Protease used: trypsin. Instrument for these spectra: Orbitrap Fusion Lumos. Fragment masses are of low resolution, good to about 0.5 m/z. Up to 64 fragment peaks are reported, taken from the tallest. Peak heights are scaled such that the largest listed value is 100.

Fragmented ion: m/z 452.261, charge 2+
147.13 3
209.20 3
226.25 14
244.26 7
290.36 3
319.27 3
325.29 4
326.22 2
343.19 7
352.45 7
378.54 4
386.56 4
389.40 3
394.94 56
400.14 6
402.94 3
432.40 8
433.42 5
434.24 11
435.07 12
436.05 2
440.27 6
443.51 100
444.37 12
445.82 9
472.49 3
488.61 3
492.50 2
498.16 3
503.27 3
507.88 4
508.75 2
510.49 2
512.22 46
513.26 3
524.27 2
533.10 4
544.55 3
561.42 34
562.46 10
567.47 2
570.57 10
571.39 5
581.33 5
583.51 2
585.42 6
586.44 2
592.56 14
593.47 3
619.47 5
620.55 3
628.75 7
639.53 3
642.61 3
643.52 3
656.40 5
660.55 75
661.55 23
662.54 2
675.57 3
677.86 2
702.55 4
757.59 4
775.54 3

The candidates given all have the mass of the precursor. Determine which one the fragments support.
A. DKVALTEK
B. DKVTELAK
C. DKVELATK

C, sequence DKVELATK. b and y ion matches: 8 for A, 8 for B and 12 for C.

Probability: 99%
Peak identities: 147.13 [y1+] | 226.25 [b2-H2O+] | 244.26 [b2+] | 319.27 [y3+] | 325.29 [b3-H2O+] | 394.94 [y7++] | 432.40 [y4+] | 443.51 [parent-H2O++] | 561.42 [y5+] | 562.46 [y5+ isotope] | 585.42 [b5+] | 586.44 [b5+ isotope] | 639.53 [b6-NH3+] | 656.40 [b6+] | 660.55 [y6+] | 661.55 [y6+ isotope] | 757.59 [b7+]